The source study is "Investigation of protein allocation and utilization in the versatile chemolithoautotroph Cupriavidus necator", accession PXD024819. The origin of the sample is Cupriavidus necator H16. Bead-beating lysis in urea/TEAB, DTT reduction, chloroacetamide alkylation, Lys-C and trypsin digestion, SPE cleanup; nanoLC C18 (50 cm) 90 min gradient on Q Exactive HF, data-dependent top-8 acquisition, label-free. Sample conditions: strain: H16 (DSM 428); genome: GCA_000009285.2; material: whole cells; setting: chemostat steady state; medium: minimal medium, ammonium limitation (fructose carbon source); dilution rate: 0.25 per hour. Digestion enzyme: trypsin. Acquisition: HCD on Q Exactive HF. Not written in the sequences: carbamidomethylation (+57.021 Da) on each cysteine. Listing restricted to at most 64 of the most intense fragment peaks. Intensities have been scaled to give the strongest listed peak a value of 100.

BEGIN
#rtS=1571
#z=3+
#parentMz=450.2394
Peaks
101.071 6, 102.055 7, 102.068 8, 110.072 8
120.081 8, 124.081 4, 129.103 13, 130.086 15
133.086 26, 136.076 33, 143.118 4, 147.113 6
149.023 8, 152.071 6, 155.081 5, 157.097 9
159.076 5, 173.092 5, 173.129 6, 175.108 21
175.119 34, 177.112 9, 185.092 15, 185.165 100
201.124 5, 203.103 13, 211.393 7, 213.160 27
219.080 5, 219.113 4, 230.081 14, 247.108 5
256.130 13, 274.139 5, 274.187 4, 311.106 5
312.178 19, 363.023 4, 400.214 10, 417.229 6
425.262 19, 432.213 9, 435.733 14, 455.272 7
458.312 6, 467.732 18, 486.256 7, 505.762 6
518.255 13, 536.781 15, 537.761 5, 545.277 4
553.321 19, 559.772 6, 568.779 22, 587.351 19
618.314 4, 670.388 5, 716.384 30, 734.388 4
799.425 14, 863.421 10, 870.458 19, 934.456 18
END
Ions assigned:
mz,ion
175.12,y1+ +R
312.18,y2+ +H
425.26,y3+ +L
553.32,y4+ +Q
716.38,y5+ +Y
863.42,y6+ +M[Oxidation]
432.21,y6++
934.46,y7+ +A
467.73,y7++
518.26,y8++ +T
568.78,y9++ +T
618.31,y10++ +V
213.16,b2+ +LV
799.43,y6-CH4SO+
400.21,y6-CH4SO++
870.46,y7-CH4SO+
435.73,y7-CH4SO++
486.26,y8-CH4SO++
536.78,y9-CH4SO++
559.77,y9-H2O++
185.17,a2+
155.08,internal TA-H2O
173.09,internal TA
173.13,internal VT-CO
175.11,internal TT-CO
185.09,internal TT-H2O
201.12,internal VT
203.10,internal TT
219.08,internal AM[Oxidation]
256.13,internal TTA-H2O
274.14,internal TTA
311.11,internal M[Oxidation]Y
101.07,Q immonium
110.07,H immonium
136.08,Y immonium
Top hit: LVTTAM[Oxidation]YQLHR
Confidence: confident, 99%
Modified residues: oxidation on M6
Elemental formula: C59H97N17O17S
Intensity explained: 72%
Bonds covered: 10 of 10
Protein: Beta-ketoadipyl-CoA thiolase (pcaF, Q0K4S3)
Position in protein: 365-375
Species: Cupriavidus necator
Order taken from the database: none